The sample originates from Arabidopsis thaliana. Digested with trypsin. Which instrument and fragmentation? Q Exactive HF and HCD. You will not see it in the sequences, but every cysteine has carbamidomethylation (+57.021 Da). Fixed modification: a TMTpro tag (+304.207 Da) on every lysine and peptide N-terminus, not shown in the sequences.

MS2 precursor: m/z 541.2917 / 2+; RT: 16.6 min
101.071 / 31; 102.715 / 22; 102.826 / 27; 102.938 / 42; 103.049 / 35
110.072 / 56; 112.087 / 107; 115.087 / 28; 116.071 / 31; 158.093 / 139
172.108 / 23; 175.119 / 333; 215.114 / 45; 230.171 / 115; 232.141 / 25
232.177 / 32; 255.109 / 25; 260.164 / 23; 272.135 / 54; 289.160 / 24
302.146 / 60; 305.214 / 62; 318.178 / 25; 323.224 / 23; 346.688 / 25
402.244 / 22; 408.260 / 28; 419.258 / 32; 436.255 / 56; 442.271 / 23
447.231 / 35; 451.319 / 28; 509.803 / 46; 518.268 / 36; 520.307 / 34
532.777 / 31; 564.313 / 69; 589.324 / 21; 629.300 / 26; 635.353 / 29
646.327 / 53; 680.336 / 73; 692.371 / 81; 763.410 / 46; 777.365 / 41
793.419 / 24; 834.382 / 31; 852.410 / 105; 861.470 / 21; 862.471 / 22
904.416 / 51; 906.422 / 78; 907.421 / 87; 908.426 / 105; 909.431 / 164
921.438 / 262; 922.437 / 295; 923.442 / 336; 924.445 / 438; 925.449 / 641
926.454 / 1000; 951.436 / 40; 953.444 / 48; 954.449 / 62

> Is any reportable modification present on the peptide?
No, none to report.

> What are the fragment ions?
101.071 imm(Q) | 112.087 imm(R-NH3) | 158.093 y1-NH3+ | 175.119 y1+ | 215.114 y2-NH3+ | 232.141 y2+ | 302.146 y3-NH3+ | 305.214 whole tag | 408.260 a1+ | 436.255 b1+ | 447.231 y5+ | 518.268 y6+ | 532.777 p-NH3++ | 564.313 b2+ | 629.300 y7-NH3+ | 635.353 b3+ | 646.327 y7+ | 692.371 b4+ | 763.410 b5+

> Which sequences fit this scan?
1) MQAGASGR - near certain, 99%

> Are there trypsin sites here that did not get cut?
No missed cleavages.

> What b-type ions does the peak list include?
b1, b2, b3, b4 and b5.

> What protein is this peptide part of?
Protein MITOFERRINLIKE 1, chloroplastic (MFL1, Q9FHX2), residues 236 to 243 (shared; other genes: 2).